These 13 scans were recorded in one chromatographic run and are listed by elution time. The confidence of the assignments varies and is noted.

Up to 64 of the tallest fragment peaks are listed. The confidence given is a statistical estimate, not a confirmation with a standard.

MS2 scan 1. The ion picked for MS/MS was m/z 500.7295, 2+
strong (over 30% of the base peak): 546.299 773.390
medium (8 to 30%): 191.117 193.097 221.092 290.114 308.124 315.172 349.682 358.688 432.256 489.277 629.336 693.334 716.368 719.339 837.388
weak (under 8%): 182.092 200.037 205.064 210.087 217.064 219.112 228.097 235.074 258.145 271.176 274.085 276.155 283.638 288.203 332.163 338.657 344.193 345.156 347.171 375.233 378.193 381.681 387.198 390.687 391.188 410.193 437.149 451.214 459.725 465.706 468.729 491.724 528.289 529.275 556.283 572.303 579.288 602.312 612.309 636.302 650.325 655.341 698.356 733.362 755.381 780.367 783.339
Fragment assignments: no ion series assigned
Putative peptide: no confident match

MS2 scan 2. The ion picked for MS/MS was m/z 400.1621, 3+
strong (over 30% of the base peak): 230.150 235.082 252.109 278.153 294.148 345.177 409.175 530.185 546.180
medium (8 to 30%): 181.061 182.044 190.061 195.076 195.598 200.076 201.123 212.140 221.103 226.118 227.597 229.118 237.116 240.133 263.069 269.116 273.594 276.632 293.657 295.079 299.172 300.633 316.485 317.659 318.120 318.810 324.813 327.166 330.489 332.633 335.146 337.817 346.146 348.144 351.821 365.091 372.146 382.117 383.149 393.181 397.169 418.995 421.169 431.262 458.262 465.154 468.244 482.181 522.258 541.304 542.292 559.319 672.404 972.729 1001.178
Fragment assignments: no ion series assigned
Putative peptide: unidentified

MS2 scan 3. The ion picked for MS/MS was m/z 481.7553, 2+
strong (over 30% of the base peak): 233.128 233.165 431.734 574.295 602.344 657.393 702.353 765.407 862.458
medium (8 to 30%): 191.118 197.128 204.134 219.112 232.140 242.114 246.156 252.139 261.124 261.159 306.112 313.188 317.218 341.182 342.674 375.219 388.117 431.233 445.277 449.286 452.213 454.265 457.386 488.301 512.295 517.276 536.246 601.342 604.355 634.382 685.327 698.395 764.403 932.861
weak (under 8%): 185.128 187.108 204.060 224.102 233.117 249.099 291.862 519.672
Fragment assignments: {"y2": 232.14, "y5": 517.28, "y6": 574.30, "y7": 702.35, "b2": 261.16, "y7-NH3": 685.33, "y7-H2O²⁺": 342.67, "a2": 233.17}
Putative peptide: FLQGEGVGR - likely, 75%

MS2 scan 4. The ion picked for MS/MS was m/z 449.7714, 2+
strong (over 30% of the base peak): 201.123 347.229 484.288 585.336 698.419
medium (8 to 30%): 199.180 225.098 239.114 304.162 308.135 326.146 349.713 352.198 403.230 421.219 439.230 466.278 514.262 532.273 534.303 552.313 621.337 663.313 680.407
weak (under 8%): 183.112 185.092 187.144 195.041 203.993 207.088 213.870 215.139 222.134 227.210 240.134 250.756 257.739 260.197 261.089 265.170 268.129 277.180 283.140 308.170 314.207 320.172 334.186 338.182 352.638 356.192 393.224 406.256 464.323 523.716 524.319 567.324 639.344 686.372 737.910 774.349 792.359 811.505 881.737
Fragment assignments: no ion series assigned
Putative peptide: unassigned
Part of the spectrum fits: VKESIEMEVER, 3+, precursor 450.23. Ions: y2 304.16, y3 403.23, y4 532.27, y5 663.31, b6 686.37, y6 792.36

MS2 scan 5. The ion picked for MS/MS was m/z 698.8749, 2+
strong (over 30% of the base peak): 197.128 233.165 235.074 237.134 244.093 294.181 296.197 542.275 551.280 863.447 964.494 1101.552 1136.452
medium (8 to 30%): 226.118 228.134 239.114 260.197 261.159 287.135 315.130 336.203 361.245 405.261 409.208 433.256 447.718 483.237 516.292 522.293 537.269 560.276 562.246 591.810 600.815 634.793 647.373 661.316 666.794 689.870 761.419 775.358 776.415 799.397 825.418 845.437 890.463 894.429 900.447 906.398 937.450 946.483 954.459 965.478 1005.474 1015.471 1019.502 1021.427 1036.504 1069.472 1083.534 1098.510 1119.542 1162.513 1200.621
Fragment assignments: no ion series assigned
Putative peptide: not identified
Part of the spectrum fits: SM[Oxidation]M[Oxidation]DTVYNEFK, 2+, precursor 698.79. Ions: b2 235.07, y2 294.18, y4 537.27, y6 799.40, y7 900.45, y8 1015.47, y9 1162.51

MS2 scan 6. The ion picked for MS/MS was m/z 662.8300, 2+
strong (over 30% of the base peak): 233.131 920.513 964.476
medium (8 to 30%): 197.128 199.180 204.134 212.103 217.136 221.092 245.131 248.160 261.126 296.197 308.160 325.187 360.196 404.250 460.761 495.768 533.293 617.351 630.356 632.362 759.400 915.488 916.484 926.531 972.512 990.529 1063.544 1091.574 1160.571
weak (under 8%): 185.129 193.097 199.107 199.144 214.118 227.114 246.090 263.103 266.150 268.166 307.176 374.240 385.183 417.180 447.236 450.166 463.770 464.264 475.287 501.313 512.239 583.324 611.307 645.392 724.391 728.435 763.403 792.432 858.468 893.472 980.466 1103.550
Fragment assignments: no ion series assigned
Putative peptide: unidentified
Part of the spectrum fits: YGMGGVEELVNR, 2+, precursor 662.32. Ions: b2 221.09, y4 501.31, y5 630.36, y6 759.40, y7 858.47, y8 915.49, y9 972.51, y10 1103.55, y11 1160.57

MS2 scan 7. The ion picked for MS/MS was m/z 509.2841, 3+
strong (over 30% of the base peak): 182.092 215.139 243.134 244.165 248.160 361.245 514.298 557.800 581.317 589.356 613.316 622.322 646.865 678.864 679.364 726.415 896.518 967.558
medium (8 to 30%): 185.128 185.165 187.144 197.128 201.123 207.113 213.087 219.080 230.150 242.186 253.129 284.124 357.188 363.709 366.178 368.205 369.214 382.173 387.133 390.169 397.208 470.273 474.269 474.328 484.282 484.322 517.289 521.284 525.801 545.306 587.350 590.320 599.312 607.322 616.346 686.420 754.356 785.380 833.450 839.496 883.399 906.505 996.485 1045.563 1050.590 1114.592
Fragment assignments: no ion series assigned
Putative peptide: no reliable match
Part of the spectrum fits: AVLEM[Oxidation]AGIHDILTK, 3+, precursor 509.61. Ions: y2 248.16, y3 361.25, y4 474.33, y5 589.36, y6 726.42, y7 839.50, y8 896.52, y9 967.56, y10 1114.59

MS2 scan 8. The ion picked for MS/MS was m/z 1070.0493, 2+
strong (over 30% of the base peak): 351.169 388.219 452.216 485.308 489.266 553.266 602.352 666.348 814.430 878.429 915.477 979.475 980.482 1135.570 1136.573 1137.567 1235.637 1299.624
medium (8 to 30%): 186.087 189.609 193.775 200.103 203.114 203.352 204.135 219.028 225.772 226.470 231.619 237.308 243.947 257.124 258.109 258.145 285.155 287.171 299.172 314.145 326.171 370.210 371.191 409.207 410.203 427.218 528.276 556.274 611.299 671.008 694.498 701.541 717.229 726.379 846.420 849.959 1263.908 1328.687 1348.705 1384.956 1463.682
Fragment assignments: no ion series assigned
Putative peptide: no confident match
Part of the spectrum fits: VALGGAQELYGVTPDLTTM[Oxidation]GK, 2+, precursor 1069.04. Ions: y2 204.14, y3 351.17, y4 452.22, y5 553.27, y6 666.35, b8 726.38, y8 878.43, y9 979.48, y11 1135.57

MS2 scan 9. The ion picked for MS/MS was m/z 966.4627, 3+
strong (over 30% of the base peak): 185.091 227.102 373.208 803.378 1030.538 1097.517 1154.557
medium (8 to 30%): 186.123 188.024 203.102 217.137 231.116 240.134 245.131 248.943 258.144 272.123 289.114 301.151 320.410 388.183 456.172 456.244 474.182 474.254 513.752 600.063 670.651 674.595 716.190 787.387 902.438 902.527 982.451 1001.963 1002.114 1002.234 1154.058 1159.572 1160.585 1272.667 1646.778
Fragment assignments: no ion series assigned
Putative peptide: no peptide assigned
Part of the spectrum fits: TTSSNVLMVSTEGGMEIEKVAEETPEK, 3+, precursor 966.13. Ions: b2 203.10, y3 373.21, y4 474.25, y7 803.38, y9 1030.54, y11 1272.67

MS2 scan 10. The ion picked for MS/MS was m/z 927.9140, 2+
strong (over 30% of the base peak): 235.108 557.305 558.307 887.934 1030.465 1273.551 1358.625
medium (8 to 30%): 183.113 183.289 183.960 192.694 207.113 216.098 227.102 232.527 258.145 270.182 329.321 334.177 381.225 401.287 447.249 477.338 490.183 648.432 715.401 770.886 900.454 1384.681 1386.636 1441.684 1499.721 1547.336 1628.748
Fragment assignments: {"y9": 1030.47, "b2": 216.10, "y11-NH3": 1273.55}
Putative peptide: TNFAMM[Oxidation]IPPGEMEGWK - long shot, 30%; TNFAM[Oxidation]MIPPGEMEGWK - long shot, 20%

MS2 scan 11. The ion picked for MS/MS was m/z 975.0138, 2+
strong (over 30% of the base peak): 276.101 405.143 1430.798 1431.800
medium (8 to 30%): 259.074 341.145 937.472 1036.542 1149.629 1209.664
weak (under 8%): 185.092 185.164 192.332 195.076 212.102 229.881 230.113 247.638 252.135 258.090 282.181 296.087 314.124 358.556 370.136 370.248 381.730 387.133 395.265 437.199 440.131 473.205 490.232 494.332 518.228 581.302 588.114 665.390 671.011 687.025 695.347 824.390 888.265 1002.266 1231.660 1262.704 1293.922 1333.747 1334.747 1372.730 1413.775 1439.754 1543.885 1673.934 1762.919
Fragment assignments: no ion series assigned
Putative peptide: no reliable match
Part of the spectrum fits: M[Oxidation]QEIPAILVLENGSVYR, 2+, precursor 974.51. Ions: b2 276.10, b3 405.14, b4 518.23, y5 581.30, y6 695.35, y7 824.39, y8 937.47, y9 1036.54, y10 1149.63, y11 1262.70, y12 1333.75, y13 1430.80, y14 1543.89

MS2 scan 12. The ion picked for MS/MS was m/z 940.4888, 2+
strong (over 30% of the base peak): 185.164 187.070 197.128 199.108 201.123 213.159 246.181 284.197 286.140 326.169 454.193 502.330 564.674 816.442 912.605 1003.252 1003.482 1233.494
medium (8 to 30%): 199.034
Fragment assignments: no ion series assigned
Putative peptide: no peptide assigned

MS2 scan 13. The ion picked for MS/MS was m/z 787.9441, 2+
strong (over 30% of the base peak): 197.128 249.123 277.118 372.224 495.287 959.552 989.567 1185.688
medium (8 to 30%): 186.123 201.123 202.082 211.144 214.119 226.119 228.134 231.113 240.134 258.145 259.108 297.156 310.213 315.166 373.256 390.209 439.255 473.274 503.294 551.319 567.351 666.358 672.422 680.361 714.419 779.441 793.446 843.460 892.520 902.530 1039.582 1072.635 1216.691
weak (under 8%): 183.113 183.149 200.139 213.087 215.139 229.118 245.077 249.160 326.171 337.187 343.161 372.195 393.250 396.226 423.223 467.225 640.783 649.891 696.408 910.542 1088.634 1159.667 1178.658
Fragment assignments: no ion series assigned
Putative peptide: no confident match

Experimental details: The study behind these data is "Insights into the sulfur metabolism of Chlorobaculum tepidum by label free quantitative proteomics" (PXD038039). Sample source (organism): Chlorobaculum tepidum TLS. Sample details: material: whole cell lysate; time: 20 hours post incubation. Digestion enzyme: trypsin. The technique used to fragment the peptides was HCD.